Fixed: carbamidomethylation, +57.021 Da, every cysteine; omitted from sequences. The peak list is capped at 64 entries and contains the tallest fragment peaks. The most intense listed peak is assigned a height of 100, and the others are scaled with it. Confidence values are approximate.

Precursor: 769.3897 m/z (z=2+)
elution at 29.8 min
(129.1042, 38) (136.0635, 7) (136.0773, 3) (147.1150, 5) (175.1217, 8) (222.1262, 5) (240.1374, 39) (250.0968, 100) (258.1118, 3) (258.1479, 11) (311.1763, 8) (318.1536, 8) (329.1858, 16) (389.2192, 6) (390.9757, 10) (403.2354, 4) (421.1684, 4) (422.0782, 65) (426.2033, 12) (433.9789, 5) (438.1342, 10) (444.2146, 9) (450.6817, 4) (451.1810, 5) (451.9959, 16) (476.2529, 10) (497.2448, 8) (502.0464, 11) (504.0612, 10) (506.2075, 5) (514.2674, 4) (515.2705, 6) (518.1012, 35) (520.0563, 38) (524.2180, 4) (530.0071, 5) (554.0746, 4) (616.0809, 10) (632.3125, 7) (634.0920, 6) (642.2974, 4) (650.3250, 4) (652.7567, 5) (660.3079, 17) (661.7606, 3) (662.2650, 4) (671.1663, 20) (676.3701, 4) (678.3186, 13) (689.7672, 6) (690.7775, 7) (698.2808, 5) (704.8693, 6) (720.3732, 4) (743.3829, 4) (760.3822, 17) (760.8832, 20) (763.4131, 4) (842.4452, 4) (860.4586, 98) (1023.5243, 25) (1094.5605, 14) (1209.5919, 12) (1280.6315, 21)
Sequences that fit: {"EKADAYPSSLSGGQK": 0.99}
Modifications: none | Monoisotopic mass: 1536.7420 Da | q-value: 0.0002 | Taxon: Carnobacterium maltaromaticum
Marked peaks:
| m/z | ion |
|---|---|
| 147.1150 | y1 +K |
| 389.2192 | y4 +GGQ |
| 476.2529 | y5 +S |
| 676.3701 | y7 +SL |
| 860.4586 | y9 +PS |
| 1023.5243 | y10 +Y |
| 1094.5605 | y11 +A |
| 1209.5919 | y12 +D |
| 1280.6315 | y13 +A |
| 704.8693 | y14^2 +K |
| 258.1479 | b2 +EK |
| 329.1858 | b3 +A |
| 444.2146 | b4 +D |
| 678.3186 | b6 +AY |
| 129.1042 | y1-H2O |
| 842.4452 | y9-H2O |
| 240.1374 | b2-H2O |
| 311.1763 | b3-H2O |
| 426.2033 | b4-H2O |
| 497.2448 | b5-H2O |
| 660.3079 | b6-H2O |
| 650.3250 | a6 |
| 760.3822 | precursor-H2O^2 |
| 258.1118 | int. ADA |
| 136.0773 | immonium Y |
| 760.8832 | precursor-H2O^2 isotope |

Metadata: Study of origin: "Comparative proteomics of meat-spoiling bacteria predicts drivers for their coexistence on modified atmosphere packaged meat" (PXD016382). Recorded for this sample: material: bacterial cells; medium: meat simulation medium; time: exponential growth phase. Enzymatic digestion was performed using trypsin. The fragmentation method was HCD, and the measurements were made on Q Exactive HF-X.